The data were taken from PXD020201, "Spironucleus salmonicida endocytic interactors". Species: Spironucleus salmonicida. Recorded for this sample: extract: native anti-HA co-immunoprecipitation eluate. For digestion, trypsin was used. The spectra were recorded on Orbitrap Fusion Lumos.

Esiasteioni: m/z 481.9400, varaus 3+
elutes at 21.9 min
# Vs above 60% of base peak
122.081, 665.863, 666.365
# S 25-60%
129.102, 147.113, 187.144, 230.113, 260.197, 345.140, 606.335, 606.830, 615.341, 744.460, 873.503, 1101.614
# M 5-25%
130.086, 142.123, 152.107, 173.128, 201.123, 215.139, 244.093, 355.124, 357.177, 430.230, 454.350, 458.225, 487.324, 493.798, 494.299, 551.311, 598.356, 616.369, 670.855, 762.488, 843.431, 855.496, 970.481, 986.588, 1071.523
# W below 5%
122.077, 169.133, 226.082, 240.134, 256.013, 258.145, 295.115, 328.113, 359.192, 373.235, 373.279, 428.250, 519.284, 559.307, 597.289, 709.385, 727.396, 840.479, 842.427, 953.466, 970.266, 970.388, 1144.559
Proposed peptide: LTQDIEKENLLK
Estimated confidence: 0.99
Lower-ranked matches: none close
Modified residues: none
Formula: C63H110N16O22
Matched intensity: 76%
Bonds covered: 11 of 11
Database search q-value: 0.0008
From protein: Uncharacterized protein (SS50377_14318, V6LM35)
Organism: Spironucleus salmonicida
Residues whose order the peaks leave open: none
Peak annotations: [(129.102, "y1-H2O"), (130.086, "y1-NH3"), (147.113, "y1"), (187.144, "y3++"), (215.139, "b2"), (230.113, "TQ internal"), (240.134, "EK-H2O internal"), (244.093, "QD internal"), (258.145, "EK internal"), (260.197, "y2"), (345.140, "TQD internal"), (357.177, "QDI internal"), (373.279, "y3"), (428.250, "y7-H2O++"), (430.230, "a4"), (458.225, "b4"), (487.324, "y4"), (493.798, "y8++"), (551.311, "y9++"), (598.356, "y5-H2O"), (606.335, "y10-H2O++"), (606.830, "y10-NH3++"), (615.341, "y10++"), (616.369, "y5"), (665.863, "y11++"), (666.365, "y11++ M+1"), (744.460, "y6"), (855.496, "y7-H2O"), (873.503, "y7"), (986.588, "y8"), (1071.523, "b9"), (1101.614, "y9")]